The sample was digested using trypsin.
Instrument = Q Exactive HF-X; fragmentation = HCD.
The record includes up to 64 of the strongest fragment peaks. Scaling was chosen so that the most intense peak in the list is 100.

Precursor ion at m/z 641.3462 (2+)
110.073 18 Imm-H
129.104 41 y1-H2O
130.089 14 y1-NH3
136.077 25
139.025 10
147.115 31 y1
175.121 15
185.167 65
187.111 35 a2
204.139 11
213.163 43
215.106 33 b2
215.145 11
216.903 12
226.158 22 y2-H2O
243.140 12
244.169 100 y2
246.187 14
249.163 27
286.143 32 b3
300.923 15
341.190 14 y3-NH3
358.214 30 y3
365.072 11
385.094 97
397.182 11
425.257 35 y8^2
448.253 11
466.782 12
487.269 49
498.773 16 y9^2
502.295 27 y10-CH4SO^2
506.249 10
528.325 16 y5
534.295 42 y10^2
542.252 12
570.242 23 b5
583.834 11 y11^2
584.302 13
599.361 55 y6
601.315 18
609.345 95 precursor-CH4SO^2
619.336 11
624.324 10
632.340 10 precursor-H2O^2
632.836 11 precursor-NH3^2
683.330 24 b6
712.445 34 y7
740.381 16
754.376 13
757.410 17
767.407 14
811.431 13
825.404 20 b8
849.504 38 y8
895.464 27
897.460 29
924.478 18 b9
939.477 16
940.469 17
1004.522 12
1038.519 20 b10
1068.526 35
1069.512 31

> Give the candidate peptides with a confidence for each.
* DVAM(ox)HIAAVNPK - very strong, 99%

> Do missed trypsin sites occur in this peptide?
Missed cleavages: none.

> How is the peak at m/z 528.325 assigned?
Ion: y5. m/z: 528.325. Corresponds to the last 5 residues (AVNPK), charge 1+.

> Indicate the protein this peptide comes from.
Elongation factor Ts (tsf, A0A1D2K631, Brochothrix thermosphacta), residues 180 to 191.

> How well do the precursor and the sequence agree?
The m/z should be 641.3346 in theory, so the error is +18.0 ppm.